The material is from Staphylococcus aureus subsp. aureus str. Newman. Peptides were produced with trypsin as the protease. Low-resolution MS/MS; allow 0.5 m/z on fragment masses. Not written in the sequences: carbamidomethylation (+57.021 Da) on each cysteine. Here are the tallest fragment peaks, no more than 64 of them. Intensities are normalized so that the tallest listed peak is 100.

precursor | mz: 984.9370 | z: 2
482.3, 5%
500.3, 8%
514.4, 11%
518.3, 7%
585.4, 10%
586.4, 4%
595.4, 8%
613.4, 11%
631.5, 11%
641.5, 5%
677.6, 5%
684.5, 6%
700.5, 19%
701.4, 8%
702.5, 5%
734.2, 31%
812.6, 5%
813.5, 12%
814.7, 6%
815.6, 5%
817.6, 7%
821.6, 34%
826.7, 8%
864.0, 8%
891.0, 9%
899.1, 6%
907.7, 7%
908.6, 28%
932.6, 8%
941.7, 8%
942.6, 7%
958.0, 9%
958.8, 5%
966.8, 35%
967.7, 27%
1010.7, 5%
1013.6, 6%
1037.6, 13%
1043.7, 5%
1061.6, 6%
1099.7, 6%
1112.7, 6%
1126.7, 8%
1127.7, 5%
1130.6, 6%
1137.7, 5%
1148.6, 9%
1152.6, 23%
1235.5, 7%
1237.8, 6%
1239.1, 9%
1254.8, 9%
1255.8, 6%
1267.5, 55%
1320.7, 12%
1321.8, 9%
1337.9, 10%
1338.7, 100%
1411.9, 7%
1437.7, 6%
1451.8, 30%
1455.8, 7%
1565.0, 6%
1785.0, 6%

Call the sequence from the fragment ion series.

Given a precursor m/z of 984.9370 and a charge of 2+, the neutral mass equals 1967.859 Da.

The y series is read from the C-terminus and starts from water plus a proton (19.018):
y? 514.4: +495.4 = a stretch that the mass alone does not identify
y? 677.6: +163.2 = Y
y? 821.6: +144.0 = a mass that would fit G + S
y? 908.6: +87.0 = S
y? 1037.6: +129.0 = E
y? 1152.6: +115.0 = D
y? 1267.5: +114.9 = D
y? 1338.7: +71.2 = A
y? 1451.8: +113.1 = L/I
y? 1565.0: +113.2 = L/I
The whole peptide (MH+) lies 403.9 above the last y ion, matching a stretch that the mass alone does not identify

b ladder, starting at 1.007 for a proton, read from the N-terminus:
b? 518.3: +517.3 = a stretch that the mass alone does not identify
b? 631.5: +113.2 = L/I
b? 817.6: +186.1 = a mass that would fit W, or A + D, or E + G, or S + V
b? 932.6: +115.0 = D
b? 1061.6: +129.0 = E
b? 1148.6: +87.0 = S
b? 1235.5: +86.9 = S
b? 1455.8: +220.3 = a mass that would fit G + Y
b? 1785.0: +329.2 = a stretch that the mass alone does not identify
Subtracting water and the last b ion from MH+: 165.9 = a stretch that the mass alone does not identify

Across the two ladders, b 1235.5 to the complement of y 677.6: 56.8 = G

Together the steps give <403.9>LLADDESSGY<329.2><165.9>, with each open stretch written as its mass. Any L could be I.

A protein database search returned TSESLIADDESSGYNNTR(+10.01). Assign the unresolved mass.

The gap of 403.9 is TSES, calculated 404.154.
The gap of 329.2 is NNT, calculated 329.134.
The gap of 165.9 is R(+10.01), calculated 166.109.
The peptide's calculated mass is 1967.858 Da.

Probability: 0.99
Fragment annotation: 500.3 is b5-H2O, 514.4 is y4, 518.3 is b5, 613.4 is b6-H2O, 631.5 is b6, 677.6 is y5, 684.5 is b7-H2O, 817.6 is b8, 821.6 is y7, 826.7 is y15 2+, 891.0 is y16 2+, 908.6 is y8, 932.6 is b9, 1037.6 is y9, 1043.7 is b10-H2O, 1061.6 is b10, 1130.6 is b11-H2O, 1148.6 is b11, 1152.6 is y10, 1235.5 is b12, 1267.5 is y11, 1320.7 is y12-H2O, 1321.8 is y12-H2O 13C, 1338.7 is y12, 1437.7 is b14-H2O, 1451.8 is y13, 1455.8 is b14, 1565.0 is y14, 1785.0 is b17